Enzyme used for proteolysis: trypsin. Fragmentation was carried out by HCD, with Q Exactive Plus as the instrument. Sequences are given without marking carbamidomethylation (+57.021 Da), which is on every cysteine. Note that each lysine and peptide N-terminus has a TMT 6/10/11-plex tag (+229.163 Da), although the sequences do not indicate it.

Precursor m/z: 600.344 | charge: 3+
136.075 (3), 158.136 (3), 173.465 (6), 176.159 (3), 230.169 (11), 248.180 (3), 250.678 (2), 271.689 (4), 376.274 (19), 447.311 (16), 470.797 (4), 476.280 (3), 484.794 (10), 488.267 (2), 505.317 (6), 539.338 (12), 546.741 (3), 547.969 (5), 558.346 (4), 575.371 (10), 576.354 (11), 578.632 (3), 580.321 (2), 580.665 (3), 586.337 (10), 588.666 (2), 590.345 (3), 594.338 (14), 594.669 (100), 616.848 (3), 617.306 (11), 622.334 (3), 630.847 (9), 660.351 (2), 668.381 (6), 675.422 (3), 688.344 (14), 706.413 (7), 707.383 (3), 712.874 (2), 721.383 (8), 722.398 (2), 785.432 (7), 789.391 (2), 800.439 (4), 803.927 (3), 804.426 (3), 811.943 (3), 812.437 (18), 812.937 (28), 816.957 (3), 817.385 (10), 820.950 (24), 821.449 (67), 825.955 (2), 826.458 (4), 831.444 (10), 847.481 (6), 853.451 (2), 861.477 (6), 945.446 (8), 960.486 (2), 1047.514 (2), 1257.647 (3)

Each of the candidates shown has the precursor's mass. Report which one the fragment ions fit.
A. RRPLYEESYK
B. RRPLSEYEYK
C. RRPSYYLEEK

The answer is B. Ion types: b and y; matched: 7 for A, 11 for B and 5 for C.

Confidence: 0.99
Assignments: y1+ = 376.274 | y2+ = 539.338 | y3+ = 668.381 | y4+ = 831.444 | y5+ = 960.486 | y6+ = 1047.514 | y8+ = 1257.647 | y9++ = 707.383 | b2++ = 271.689 | b6++ = 484.794 | b8++ = 630.847 | b6-NH3++ = 476.280 | b8-NH3++ = 622.334 | p-H2O+++ = 594.338 | p-NH3+++ = 594.669 | Imm-Y = 136.075 | tag ion = 230.169